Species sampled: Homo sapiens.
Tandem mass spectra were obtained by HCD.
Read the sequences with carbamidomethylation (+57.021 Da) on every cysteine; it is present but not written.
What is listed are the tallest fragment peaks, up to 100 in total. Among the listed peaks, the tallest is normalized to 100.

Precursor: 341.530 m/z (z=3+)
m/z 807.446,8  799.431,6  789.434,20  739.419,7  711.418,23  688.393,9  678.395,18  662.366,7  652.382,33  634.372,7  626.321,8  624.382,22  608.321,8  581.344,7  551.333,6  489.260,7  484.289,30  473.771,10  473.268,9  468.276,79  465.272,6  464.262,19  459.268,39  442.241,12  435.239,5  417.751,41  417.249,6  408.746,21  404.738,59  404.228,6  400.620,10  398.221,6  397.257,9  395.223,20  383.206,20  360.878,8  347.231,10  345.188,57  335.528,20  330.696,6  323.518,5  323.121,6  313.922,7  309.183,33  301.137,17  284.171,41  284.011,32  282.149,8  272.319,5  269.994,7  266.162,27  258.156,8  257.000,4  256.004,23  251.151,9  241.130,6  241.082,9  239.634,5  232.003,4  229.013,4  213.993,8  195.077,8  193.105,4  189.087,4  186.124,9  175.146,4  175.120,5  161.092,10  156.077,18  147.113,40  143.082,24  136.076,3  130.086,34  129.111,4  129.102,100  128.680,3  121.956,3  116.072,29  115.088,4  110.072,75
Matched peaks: y1 at 147.113, y2 at 284.171, y3 at 397.257, y4 at 484.289, y5 at 581.344, y6 at 678.395, y7 2+ at 417.751, y8 2+ at 468.276, b2 at 189.087, b3 at 345.188, b4 at 442.241, b6 at 626.321, y1-H2O at 129.102, y1-NH3 at 130.086, y2-H2O at 266.162, y6-H2O 2+ at 330.696, y7-H2O 2+ at 408.746, y8-H2O 2+ at 459.268, b6-H2O at 608.321, a2 at 161.092, prec-H2O 3+ at 335.528, int(IH) at 251.151, int(TR) at 258.156, int(PSIH) at 435.239, imm H at 110.072
Peptide: STRPPSIHK (0.99)
Calculated monoisotopic mass: 1021.5669 Da | Matched intensity: 52% | Cleavages seen: 8 of 8